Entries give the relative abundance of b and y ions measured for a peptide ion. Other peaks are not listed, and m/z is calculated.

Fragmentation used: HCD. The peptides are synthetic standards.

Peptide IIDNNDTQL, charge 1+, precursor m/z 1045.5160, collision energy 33
(227.175 1000) b2
(260.160 305) y2
(342.202 311) b3
(570.288 311) b5
(685.315 263) b6
(786.363 277) b7

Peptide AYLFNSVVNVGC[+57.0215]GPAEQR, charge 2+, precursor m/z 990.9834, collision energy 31
(175.119 89) y1
(235.108 437) b2
(303.178 282) y2
(348.192 286) b3
(432.220 54) y3
(495.260 42) b4
(600.310 106) y5
(609.303 19) b5
(657.331 233) y6
(817.362 122) y7
(874.384 1000) y8
(973.452 330) y9
(1087.495 804) y10
(1107.583 39) b10
(1186.563 953) y11
(1285.632 248) y12
(1372.664 296) y13
(1486.707 298) y14
(1633.775 136) y15

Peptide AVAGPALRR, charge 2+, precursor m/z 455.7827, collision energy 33
(171.113 948) b2
(175.119 1000) y1
(242.150 170) b3
(299.171 64) b4
(306.701 300) y5^2
(331.220 48) y2
(335.211 497) y6^2
(370.730 991) y7^2
(420.264 365) y8^2
(444.304 47) y3
(515.341 33) y4
(580.345 29) b7
(612.394 239) y5
(669.415 296) y6
(736.446 166) b8
(740.453 615) y7
(839.521 21) y8

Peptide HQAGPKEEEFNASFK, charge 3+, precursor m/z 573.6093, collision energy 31
(147.113 702) y1
(197.595 38) b4^2
(246.122 31) b5^2
(266.125 1000) b2
(294.181 542) y2
(310.169 141) b6^2
(337.162 212) b3
(374.690 408) b7^2
(381.213 455) y3
(394.183 871) b4
(439.212 241) b8^2
(452.250 275) y4
(486.227 33) y8^2
(491.236 259) b5
(503.733 221) b9^2
(550.748 20) y9^2
(566.293 367) y5
(577.267 162) b10^2
(614.796 34) y10^2
(619.331 232) b6
(634.289 135) b11^2
(663.322 176) y11^2
(669.807 122) b12^2
(691.833 246) y12^2
(713.362 612) y6
(727.352 808) y13^2
(748.374 58) b7
(791.381 378) y14^2
(842.404 402) y7
(877.416 42) b8
(971.447 477) y8
(1006.459 34) b9
(1100.490 314) y9
(1153.527 22) b10
(1228.584 53) y10
(1325.637 15) y11
(1382.659 15) y12

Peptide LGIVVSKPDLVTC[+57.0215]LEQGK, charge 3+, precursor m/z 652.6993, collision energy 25
(147.113 50) y1
(171.113 94) b2
(204.134 53) y2
(284.197 396) b3
(332.193 42) y3
(367.679 49) y6^2
(383.265 219) b4
(418.203 202) y7^2
(461.235 76) y4
(467.737 39) y8^2
(482.334 98) b5
(511.816 40) b10^2
(561.350 21) b11^2
(569.366 19) b6
(574.320 116) y5
(611.874 24) b12^2
(630.319 86) y11^2
(694.366 100) y12^2
(734.350 185) y6
(737.882 344) y13^2
(787.416 864) y14^2
(835.398 383) y7
(836.951 1000) y15^2
(893.493 112) y16^2
(909.540 28) b9
(922.003 321) y17^2
(934.466 55) y8
(1022.624 135) b10
(1121.693 60) b11
(1259.630 146) y11

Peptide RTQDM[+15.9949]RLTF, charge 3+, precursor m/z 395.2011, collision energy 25
(166.086 977) y1
(193.611 35) b3^2
(258.156 112) b2
(267.134 201) y2
(386.215 182) b3
(402.693 474) b6^2
(459.235 332) b7^2
(501.242 658) b4
(509.759 1000) b8^2
(536.319 100) y4
(798.381 76) y6

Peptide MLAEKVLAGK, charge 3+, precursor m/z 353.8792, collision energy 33
(147.113 1000) y1
(204.134 371) y2
(244.166 68) y5^2
(245.132 602) b2
(275.171 703) y3
(308.213 60) y6^2
(388.255 586) y4
(408.253 113) y8^2
(487.324 302) y5
(615.419 180) y6
(744.461 70) y7
(815.499 73) y8

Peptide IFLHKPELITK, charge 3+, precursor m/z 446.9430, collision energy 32
(147.113 193) y1
(248.160 404) y2
(261.160 215) b2
(350.716 72) y6^2
(361.245 107) y3
(414.763 43) y7^2
(433.250 43) b7^2
(474.329 114) y4
(483.293 671) y8^2
(489.792 51) b8^2
(511.303 21) b4
(539.835 267) y9^2
(603.371 46) y5
(613.369 352) y10^2
(639.398 23) b5
(700.424 1000) y6
(828.519 441) y7
(865.493 83) b7
(965.578 93) y8
(978.577 80) b8